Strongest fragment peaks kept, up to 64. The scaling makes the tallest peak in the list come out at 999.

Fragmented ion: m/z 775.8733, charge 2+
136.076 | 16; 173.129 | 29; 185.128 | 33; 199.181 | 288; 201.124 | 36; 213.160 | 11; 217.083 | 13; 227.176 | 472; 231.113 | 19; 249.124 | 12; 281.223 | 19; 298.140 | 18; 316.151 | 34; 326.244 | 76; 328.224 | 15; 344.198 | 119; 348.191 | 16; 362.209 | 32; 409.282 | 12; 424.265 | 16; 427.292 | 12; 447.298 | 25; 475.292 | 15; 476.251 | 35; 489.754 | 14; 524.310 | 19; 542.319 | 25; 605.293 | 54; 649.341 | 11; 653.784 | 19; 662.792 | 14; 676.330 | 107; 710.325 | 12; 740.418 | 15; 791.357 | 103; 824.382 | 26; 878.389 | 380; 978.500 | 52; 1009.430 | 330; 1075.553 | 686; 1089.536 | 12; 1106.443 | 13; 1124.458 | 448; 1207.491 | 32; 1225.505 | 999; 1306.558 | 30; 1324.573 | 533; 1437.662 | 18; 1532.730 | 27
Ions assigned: y1 +R(+10.01) = 185.128, y2 +Y = 348.191, y3 +Q = 476.251, y4 +E = 605.293, y5 +A = 676.330, y6 +D = 791.357, y7 +S = 878.389, y8 +M = 1009.430, y9 +D = 1124.458, y10 +T = 1225.505, y11 +V = 1324.573, y11^2 = 662.792, y12 +L = 1437.662, b2 +LL = 227.176, b3 +V = 326.244, b4 +T = 427.292, b5 +D = 542.319, y9-H2O = 1106.443, y10-H2O = 1207.491, y11-H2O = 1306.558, y11-H2O^2 = 653.784, y12-H2O^2 = 710.325, b4-H2O = 409.282, b5-H2O = 524.310, a2 = 199.181, VT-CO internal = 173.129, VT internal = 201.124, LV internal = 213.160, TD internal = 217.083, VTD-H2O internal = 298.140, VTD internal = 316.151, imm Y = 136.076
Top candidate: LLVTDMSDAEQYR(+10.01) (very strong)
Theoretical neutral mass: 1549.7322 Da
Precursor error: -0.1 ppm
Share of listed intensity explained: 79%

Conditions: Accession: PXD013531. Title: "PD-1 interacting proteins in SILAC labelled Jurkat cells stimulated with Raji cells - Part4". Sampled organism(s): Homo sapiens. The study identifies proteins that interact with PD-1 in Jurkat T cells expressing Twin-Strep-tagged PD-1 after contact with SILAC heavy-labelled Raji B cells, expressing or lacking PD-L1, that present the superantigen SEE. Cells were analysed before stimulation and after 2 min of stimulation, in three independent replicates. Sample conditions: strain: Jurkat T cells with heavy-labelled Raji B cells; material: PD-1-OST affinity-purified complexes from cell lysate; extract: Strep-Tactin affinity purification. Peptides were generated by digestion with trypsin. MS instrument: Orbitrap Fusion Lumos. The peak lists were processed by MaxQuant, which moves fragments of known charge to their 1+ m/z.